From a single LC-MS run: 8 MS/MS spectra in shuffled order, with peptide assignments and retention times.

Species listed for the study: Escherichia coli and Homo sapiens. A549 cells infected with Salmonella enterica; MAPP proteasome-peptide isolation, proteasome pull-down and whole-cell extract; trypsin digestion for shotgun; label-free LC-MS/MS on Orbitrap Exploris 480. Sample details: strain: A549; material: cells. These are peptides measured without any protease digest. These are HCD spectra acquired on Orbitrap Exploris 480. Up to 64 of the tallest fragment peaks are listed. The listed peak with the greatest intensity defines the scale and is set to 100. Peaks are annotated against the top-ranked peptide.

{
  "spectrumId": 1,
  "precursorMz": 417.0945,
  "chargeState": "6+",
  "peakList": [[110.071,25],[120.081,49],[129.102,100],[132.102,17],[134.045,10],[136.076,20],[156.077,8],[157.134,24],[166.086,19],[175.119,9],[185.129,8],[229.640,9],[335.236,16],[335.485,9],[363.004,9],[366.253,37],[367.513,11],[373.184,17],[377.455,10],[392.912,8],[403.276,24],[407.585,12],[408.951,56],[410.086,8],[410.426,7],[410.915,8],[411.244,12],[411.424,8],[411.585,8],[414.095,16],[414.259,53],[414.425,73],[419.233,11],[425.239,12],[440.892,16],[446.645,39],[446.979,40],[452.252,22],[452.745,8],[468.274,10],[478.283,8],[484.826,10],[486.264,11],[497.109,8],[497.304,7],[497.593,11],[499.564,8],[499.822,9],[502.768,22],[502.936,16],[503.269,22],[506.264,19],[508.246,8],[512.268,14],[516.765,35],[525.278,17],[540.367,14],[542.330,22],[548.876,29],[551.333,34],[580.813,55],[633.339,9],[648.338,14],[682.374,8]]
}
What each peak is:
m/z 120.081: immonium F
m/z 175.119: y1+
m/z 366.253: y9+++
m/z 373.184: b3+
m/z 408.951: y10+++
m/z 414.095: prec-H2O^6
m/z 414.259: prec-NH3^6
m/z 414.425: prec-NH3^6 iso1
m/z 425.239: b10+++
m/z 446.645: y11+++
m/z 446.979: y11+++ iso1
m/z 484.826: y8++
m/z 486.264: b4+
m/z 516.765: b8++
m/z 540.367: y9-NH3++
m/z 548.876: y9++
m/z 580.813: b9++
m/z 633.339: b5+
Matches:
- SREIFRNEKLKKVVRLARVR, probability 0.99
Retention time: 34.0 min

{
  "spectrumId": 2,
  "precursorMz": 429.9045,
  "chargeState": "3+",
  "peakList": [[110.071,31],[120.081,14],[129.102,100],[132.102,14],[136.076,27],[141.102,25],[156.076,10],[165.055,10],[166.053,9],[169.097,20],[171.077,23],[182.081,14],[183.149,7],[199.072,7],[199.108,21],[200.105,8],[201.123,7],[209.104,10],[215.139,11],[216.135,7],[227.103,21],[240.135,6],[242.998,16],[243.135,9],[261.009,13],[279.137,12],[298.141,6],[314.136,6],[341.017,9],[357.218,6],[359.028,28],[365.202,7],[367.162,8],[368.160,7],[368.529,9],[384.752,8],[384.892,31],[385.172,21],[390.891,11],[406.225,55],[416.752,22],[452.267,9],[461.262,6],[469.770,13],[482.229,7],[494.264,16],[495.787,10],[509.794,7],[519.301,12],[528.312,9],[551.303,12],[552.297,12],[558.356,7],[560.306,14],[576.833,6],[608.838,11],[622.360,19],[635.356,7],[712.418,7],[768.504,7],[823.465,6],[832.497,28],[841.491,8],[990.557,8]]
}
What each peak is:
m/z 132.102: y1+
m/z 141.102: a2+
m/z 169.097: b2+
m/z 215.139: y2-CH4SO+
m/z 279.137: y2+
m/z 298.141: b3+
m/z 314.136: internal PES
m/z 367.162: b4-H2O+
m/z 384.752: y7-CH4SO++
m/z 385.172: b4+
m/z 406.225: y11+++
m/z 416.752: y7++
m/z 452.267: y8++
m/z 494.264: y4+
m/z 495.787: y9++
m/z 528.312: y10-CH4SO++
m/z 551.303: y10-H2O++
m/z 560.306: y10++
m/z 576.833: y11-CH4SO++
m/z 608.838: y11++
m/z 622.360: y5+
m/z 832.497: y7+
m/z 990.557: y9+
Matches:
- APESAPLKSKM[Oxidation]I, probability 0.99
Retention time: 26.8 min

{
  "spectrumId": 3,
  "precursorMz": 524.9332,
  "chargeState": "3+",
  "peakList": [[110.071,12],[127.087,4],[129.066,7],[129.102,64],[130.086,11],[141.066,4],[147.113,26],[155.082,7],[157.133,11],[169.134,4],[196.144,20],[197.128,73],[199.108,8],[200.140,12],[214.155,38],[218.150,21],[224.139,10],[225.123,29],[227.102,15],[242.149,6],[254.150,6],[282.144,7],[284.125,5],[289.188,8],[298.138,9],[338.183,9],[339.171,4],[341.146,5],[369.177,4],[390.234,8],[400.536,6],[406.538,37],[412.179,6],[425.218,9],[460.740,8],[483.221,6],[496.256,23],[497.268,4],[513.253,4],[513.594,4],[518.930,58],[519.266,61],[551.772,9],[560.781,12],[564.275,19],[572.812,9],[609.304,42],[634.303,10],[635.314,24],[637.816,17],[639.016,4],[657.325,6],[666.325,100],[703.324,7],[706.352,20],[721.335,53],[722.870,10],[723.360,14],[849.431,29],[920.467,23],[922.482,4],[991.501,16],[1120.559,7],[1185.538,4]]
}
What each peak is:
m/z 127.087: internal GP-CO
m/z 129.102: y1-H2O+
m/z 130.086: y1-NH3+
m/z 147.113: y1+
m/z 155.082: internal GP
m/z 199.108: internal PE-CO
m/z 200.140: y2-H2O+
m/z 214.155: a2+
m/z 218.150: y2+
m/z 224.139: b2-H2O+
m/z 225.123: b2-NH3+
m/z 227.102: internal PE
m/z 242.149: b2+
m/z 282.144: b3-NH3+
m/z 284.125: internal GPE
m/z 289.188: y3+
m/z 298.138: internal PEA
m/z 338.183: b4-H2O+
m/z 341.146: internal GGPE
m/z 369.177: internal PEAA
m/z 390.234: y4+
m/z 425.218: y8++
m/z 460.740: y9++
m/z 496.256: y10++
m/z 497.268: internal PEAAK
m/z 518.930: prec-H2O+++
m/z 519.266: prec-H2O+++ iso1
m/z 551.772: y11-H2O++
m/z 560.781: y11++
m/z 564.275: b6-H2O+
m/z 609.304: y12++
m/z 634.303: y6+
m/z 635.314: b7-H2O+
m/z 637.816: y13++
m/z 657.325: y14-H2O++
m/z 666.325: y14++
m/z 703.324: y7-H2O+
m/z 706.352: b8-H2O+
m/z 721.335: y7+
m/z 722.870: y15++
m/z 849.431: y8+
m/z 920.467: y9+
m/z 991.501: y10+
Matches:
- QLGGPEAAKSDETAAK, probability 0.99
Retention time: 19.1 min

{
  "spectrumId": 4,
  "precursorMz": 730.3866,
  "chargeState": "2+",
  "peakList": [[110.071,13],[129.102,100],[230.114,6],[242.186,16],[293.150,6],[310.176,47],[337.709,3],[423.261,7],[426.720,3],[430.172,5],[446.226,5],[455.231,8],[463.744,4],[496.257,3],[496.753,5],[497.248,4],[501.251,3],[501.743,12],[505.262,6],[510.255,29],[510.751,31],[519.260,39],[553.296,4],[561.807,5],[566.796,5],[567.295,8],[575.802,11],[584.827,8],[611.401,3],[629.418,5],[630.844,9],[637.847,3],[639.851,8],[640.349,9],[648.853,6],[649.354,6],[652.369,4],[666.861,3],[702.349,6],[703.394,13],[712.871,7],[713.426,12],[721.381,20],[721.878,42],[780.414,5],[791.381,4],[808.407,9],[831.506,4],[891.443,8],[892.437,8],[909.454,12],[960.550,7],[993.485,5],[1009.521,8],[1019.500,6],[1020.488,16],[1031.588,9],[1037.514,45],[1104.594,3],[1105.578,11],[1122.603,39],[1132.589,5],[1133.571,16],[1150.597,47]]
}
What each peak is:
m/z 110.071: immonium H
m/z 230.114: internal TQ
m/z 242.186: internal IK
m/z 293.150: y2-NH3+
m/z 310.176: y2+
m/z 423.261: y3+
m/z 446.226: b8-H2O++
m/z 455.231: b8++
m/z 510.255: b9-H2O++
m/z 510.751: b9-NH3++
m/z 519.260: b9++
m/z 566.796: b10-H2O++
m/z 567.295: b10-NH3++
m/z 575.802: b10++
m/z 630.844: b11-H2O++
m/z 637.847: y10++
m/z 639.851: b11++
m/z 640.349: b11++ iso1
m/z 652.369: y5+
m/z 721.381: prec-H2O++
m/z 721.878: prec-NH3++
m/z 780.414: a7+
m/z 791.381: b7-NH3+
m/z 808.407: b7+
m/z 891.443: b8-H2O+
m/z 909.454: b8+
m/z 1009.521: a9+
m/z 1019.500: b9-H2O+
m/z 1020.488: b9-NH3+
m/z 1037.514: b9+
m/z 1122.603: a10+
m/z 1132.589: b10-H2O+
m/z 1133.571: b10-NH3+
m/z 1150.597: b10+
Matches:
- QGHERSITQIKY, probability 0.99
Retention time: 28.5 min

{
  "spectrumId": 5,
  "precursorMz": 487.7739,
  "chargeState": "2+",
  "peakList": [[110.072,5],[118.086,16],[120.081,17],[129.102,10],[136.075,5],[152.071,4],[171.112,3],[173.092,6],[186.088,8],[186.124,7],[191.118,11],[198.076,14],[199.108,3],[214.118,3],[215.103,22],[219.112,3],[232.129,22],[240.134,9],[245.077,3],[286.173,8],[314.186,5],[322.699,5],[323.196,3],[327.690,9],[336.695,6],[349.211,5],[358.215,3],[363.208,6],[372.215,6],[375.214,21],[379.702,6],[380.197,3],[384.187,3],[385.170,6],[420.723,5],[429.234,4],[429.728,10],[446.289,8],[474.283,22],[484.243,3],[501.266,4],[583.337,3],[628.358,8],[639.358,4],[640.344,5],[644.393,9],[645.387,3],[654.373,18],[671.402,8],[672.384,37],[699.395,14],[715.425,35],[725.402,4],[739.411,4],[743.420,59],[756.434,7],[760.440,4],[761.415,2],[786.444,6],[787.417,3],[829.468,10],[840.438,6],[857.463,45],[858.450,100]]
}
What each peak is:
m/z 118.086: y1+
m/z 120.081: immonium F
m/z 171.112: internal PT-CO
m/z 173.092: internal TA
m/z 186.088: internal AN
m/z 191.118: a2+
m/z 199.108: internal PT
m/z 214.118: y2-H2O+
m/z 215.103: y2-NH3+
m/z 219.112: b2+
m/z 232.129: y2+
m/z 286.173: b5++
m/z 327.690: b6-H2O++
m/z 336.695: b6++
m/z 363.208: b7-H2O++
m/z 372.215: b7++
m/z 375.214: b3+
m/z 384.187: internal PTAN
m/z 420.723: b8-NH3++
m/z 429.234: b8++
m/z 446.289: a4+
m/z 474.283: b4+
m/z 484.243: y5-NH3+
m/z 501.266: y5+
m/z 654.373: b6-H2O+
m/z 672.384: b6+
m/z 715.425: a7+
m/z 725.402: b7-H2O+
m/z 739.411: y7-NH3+
m/z 743.420: b7+
m/z 756.434: y7+
m/z 829.468: a8+
m/z 840.438: b8-NH3+
m/z 857.463: b8+
Matches:
- AFRVPTANV, probability 0.99
Retention time: 47.3 min

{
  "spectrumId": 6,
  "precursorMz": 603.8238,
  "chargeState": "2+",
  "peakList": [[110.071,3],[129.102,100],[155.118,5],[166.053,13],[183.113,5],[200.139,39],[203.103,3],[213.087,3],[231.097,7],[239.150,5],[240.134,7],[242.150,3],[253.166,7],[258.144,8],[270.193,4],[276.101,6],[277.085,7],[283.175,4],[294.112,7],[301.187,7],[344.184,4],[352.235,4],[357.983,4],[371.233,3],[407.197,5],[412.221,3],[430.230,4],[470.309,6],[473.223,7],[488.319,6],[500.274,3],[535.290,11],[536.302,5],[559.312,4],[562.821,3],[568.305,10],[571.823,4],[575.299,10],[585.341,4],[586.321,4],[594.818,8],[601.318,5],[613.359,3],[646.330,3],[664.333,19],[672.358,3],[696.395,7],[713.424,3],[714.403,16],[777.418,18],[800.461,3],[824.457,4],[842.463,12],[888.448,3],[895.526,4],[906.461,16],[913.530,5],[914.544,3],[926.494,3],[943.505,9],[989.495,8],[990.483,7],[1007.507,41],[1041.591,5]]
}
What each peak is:
m/z 166.053: y1+
m/z 183.113: b2-NH3+
m/z 200.139: b2+
m/z 203.103: internal TE-CO
m/z 213.087: internal TE-H2O
m/z 231.097: internal TE
m/z 240.134: internal EK-H2O
m/z 242.150: internal LQ
m/z 258.144: internal EK
m/z 276.101: y2-H2O+
m/z 277.085: y2-NH3+
m/z 283.175: b3-H2O+
m/z 294.112: y2+
m/z 301.187: b3+
m/z 344.184: internal TEI
m/z 407.197: y3+
m/z 412.221: b4-H2O+
m/z 430.230: b4+
m/z 473.223: internal TEIE
m/z 500.274: internal EIEK
m/z 535.290: y4+
m/z 536.302: y9-CH4SO++
m/z 568.305: y9++
m/z 571.823: prec-CH4SO++
m/z 594.818: prec-H2O++
m/z 664.333: y5+
m/z 672.358: b6+
m/z 713.424: y6-CH4SO+
m/z 777.418: y6+
m/z 842.463: y7-CH4SO+
m/z 888.448: y7-H2O+
m/z 895.526: b8-H2O+
m/z 906.461: y7+
m/z 913.530: b8+
m/z 943.505: y8-CH4SO+
m/z 989.495: y8-H2O+
m/z 990.483: y8-NH3+
m/z 1007.507: y8+
m/z 1041.591: b9+
Matches:
- AKTEIEKLQM[Oxidation], probability 0.99
Retention time: 23.8 min

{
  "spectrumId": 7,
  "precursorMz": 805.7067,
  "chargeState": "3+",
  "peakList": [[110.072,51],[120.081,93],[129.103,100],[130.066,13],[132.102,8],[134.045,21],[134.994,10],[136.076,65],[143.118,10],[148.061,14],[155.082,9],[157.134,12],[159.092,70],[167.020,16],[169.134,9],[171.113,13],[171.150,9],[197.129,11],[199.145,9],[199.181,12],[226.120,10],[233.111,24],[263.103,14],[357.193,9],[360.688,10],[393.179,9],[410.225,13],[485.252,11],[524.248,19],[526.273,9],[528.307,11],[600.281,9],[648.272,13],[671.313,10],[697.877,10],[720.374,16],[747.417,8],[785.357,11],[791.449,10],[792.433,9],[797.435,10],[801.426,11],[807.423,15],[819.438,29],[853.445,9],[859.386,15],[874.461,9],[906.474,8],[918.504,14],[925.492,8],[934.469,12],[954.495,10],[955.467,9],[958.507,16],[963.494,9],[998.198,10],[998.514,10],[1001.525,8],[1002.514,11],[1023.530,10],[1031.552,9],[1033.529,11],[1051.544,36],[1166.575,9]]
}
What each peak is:
m/z 110.072: immonium H
m/z 120.081: immonium F
m/z 134.045: y1+
m/z 143.118: a2+
m/z 159.092: immonium W
m/z 171.113: b2+
m/z 233.111: y2+
m/z 357.193: b3+
m/z 485.252: b4+
m/z 524.248: internal PTTSH
m/z 526.273: y10++
m/z 528.307: y5+
m/z 600.281: b5+
m/z 671.313: b6+
m/z 785.357: b7+
m/z 853.445: y8+
m/z 954.495: y9+
m/z 1033.529: y10-H2O+
m/z 1051.544: y10+
m/z 1166.575: y11+
Matches:
- LGWQDANSTEFDPTTSHPVVVD, probability 0.99
Retention time: 65.7 min

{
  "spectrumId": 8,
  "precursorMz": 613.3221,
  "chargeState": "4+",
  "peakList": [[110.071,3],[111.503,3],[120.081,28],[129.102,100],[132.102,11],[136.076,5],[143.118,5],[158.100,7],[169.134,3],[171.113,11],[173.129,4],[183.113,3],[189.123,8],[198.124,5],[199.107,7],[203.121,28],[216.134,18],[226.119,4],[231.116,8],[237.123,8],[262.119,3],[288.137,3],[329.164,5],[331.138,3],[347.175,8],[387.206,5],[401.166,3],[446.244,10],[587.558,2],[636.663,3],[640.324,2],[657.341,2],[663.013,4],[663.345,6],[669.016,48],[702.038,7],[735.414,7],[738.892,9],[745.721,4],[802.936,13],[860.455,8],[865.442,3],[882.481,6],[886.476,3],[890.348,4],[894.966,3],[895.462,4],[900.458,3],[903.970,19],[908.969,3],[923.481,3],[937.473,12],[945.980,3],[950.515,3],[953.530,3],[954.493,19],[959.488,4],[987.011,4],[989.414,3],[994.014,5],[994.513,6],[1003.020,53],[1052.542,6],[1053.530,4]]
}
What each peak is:
m/z 120.081: immonium F
m/z 132.102: y1+
m/z 136.076: immonium Y
m/z 171.113: y2-H2O+
m/z 189.123: y2+
m/z 198.124: b2-H2O+
m/z 199.107: b2-NH3+
m/z 203.121: internal MV-CO
m/z 216.134: b2+
m/z 231.116: internal MV
m/z 329.164: b3-H2O+
m/z 347.175: b3+
m/z 401.166: internal PTSD
m/z 446.244: b4+
m/z 636.663: y17+++
m/z 669.016: y18+++
m/z 702.038: y19+++
m/z 735.414: y7+
m/z 738.892: y13++
m/z 745.721: y20+++
m/z 802.936: y14++
m/z 860.455: y15++
m/z 882.481: y8+
m/z 894.966: y16-H2O++
m/z 895.462: y16-NH3++
m/z 903.970: y16++
m/z 945.980: y17-NH3++
m/z 953.530: y9+
m/z 954.493: y17++
m/z 994.014: y18-H2O++
m/z 994.513: y18-NH3++
m/z 1003.020: y18++
Matches:
- SKMVPTSDKGRFYAFGRVFSGL, probability 0.99
Retention time: 64.1 min